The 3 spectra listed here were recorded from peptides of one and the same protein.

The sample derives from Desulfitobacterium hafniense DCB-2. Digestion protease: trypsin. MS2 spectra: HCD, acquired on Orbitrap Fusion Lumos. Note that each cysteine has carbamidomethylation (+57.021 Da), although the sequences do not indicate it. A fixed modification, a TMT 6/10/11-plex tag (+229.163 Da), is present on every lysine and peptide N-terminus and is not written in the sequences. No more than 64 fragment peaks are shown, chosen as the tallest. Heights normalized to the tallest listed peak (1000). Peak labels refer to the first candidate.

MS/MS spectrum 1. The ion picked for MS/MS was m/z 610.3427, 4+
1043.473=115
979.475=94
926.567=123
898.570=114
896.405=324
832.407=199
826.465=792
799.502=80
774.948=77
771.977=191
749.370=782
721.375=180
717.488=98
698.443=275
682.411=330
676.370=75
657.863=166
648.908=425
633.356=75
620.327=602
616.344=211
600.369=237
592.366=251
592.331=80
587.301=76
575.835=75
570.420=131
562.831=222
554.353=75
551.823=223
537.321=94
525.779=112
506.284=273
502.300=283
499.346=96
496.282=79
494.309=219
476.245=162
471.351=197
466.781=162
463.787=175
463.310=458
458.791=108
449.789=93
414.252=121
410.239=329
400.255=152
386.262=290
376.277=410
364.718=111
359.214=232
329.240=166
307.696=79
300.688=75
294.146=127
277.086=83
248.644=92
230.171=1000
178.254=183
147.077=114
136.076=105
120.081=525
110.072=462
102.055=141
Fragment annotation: 376.277 y1, 463.310 y2, 600.369 y3, 300.688 y3++, 826.465 y5, 592.366 y6++, 648.908 y7++, 698.443 y8++, 771.977 y9++, 359.214 b1, 506.284 b2, 620.327 b3, 749.370 b4, 896.405 b5, 1043.473 b6, 832.407 b5-CH4SO, 979.475 b6-CH4SO, 592.331 a3, 721.375 a4, 277.086 internal EM(ox), 471.351 internal LK, 570.420 internal VLK, 717.488 internal FVLK, 102.055 imm(E), 110.072 imm(H), 120.081 imm(F), 230.171 cleaved tag
Assignment: Q(deam)FNEM(ox)FVLKPEHSK (prob. 99%)

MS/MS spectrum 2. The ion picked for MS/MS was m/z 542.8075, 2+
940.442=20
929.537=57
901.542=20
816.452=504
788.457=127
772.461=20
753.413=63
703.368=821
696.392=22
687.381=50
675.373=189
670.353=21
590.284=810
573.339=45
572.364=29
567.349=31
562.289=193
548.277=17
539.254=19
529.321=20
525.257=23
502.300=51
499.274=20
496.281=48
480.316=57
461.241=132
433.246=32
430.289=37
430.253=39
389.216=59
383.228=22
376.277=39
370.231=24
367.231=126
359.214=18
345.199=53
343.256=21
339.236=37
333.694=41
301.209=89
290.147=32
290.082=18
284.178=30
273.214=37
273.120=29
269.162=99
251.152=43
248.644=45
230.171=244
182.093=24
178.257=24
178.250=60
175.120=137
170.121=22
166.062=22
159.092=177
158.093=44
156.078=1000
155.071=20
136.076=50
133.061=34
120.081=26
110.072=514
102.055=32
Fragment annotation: 156.078 y1, 269.162 y2, 301.209 b1, 461.241 b2, 590.284 b3, 703.368 b4, 816.452 b5, 929.537 b6, 251.152 y2-H2O, 273.214 a1, 433.246 a2, 562.289 a3, 675.373 a4, 788.457 a5, 901.542 a6, 290.082 internal CE, 102.055 imm(E), 110.072 imm(H), 230.171 cleaved tag
Assignment: ACELLIH (prob. 98%)

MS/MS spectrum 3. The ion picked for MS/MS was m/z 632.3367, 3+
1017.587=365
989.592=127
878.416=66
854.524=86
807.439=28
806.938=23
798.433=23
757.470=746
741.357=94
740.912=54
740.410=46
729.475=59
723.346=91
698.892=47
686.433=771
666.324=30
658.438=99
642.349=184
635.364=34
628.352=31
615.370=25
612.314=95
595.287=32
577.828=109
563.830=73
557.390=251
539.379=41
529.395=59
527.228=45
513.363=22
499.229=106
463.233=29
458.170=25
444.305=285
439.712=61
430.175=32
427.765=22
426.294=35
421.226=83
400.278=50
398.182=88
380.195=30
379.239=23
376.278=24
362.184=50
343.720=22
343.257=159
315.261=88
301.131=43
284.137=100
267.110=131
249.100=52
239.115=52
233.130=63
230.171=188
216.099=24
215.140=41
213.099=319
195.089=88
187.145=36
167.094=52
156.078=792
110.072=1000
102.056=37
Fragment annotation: 156.078 y1, 213.099 y2, 284.137 y3, 398.182 y4, 499.229 y5, 612.314 y6, 741.357 y7, 878.416 y8, 439.712 y8++, 343.257 b1, 444.305 b2, 557.390 b3, 686.433 b4, 757.470 b5, 854.524 b6, 1017.587 b7, 577.828 b8++, 642.349 b9++, 698.892 b10++, 195.089 y2-H2O, 595.287 y6-NH3, 723.346 y7-H2O, 426.294 b2-H2O, 539.379 b3-H2O, 740.410 b11-H2O++, 315.261 a1, 529.395 a3, 658.438 a4, 729.475 a5, 989.592 a7, 187.145 internal TI-CO, 215.140 internal TI, 216.099 internal TN, 239.115 internal HE-CO, 249.100 internal HE-H2O, 267.110 internal HE, 301.131 internal YH, 362.184 internal HEL-H2O, 380.195 internal HEL, 430.175 internal YHE, 527.228 internal PYHE, 102.056 imm(E), 110.072 imm(H), 230.171 cleaved tag, 740.912 b11-H2O++ M+1
Assignment: ITIEAPYHELTNAGH (prob. 99%)

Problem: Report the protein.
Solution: Anaerobic ribonucleoside-triphosphate reductase (Dhaf_0351, B8G1P5).

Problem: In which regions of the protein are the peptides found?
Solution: QFNEMFVLKPEHSK (144-157), ACELLIH (254-260), ITIEAPYHELTNAGH (664-678).

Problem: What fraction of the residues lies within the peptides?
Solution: 36 of 789 residues covered (5%).